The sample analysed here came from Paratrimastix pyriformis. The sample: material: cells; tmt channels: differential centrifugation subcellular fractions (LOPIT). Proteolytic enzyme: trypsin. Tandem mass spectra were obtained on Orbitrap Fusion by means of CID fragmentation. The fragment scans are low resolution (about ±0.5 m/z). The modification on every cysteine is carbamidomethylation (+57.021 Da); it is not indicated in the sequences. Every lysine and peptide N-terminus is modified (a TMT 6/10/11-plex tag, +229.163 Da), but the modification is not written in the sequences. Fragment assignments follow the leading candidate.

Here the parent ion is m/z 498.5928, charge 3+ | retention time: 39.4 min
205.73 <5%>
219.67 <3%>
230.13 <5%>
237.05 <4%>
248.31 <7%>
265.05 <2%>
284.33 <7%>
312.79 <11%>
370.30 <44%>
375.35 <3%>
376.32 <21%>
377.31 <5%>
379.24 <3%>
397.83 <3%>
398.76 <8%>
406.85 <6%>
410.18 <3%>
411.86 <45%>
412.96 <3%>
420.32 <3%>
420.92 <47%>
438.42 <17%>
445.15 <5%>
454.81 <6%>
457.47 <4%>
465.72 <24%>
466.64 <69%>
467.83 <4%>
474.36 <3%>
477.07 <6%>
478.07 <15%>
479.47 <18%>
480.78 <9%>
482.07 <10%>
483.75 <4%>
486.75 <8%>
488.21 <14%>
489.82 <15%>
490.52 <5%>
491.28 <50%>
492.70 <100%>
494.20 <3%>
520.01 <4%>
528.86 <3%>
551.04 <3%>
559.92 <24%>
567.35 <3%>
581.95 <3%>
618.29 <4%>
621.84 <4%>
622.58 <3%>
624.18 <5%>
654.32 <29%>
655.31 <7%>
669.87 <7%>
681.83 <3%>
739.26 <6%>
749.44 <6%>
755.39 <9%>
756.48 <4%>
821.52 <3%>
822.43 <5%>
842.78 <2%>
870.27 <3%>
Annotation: y1 376.32, y2 491.28, y3 654.32, y4 755.39, y7^2 528.86, y8^3 398.76, b3 567.35, b4^2 312.79, b5 739.26, b5^2 370.30, b6^2 420.92, b8^2 559.92, b6-18^2 411.86, parent-18^3 492.70, y1 M+1 377.31, y3 M+1 655.31, y4 M+1 756.48
Sequence: AHEGDTYDK, almost certain, 99%
Cleavages seen: 8 of 8
Protein: DNA damage-binding protein 1 (PAPYR_6140, A0ABQ8UL21)
Protein positions: 435-443
Observed mass: 1492.757 Da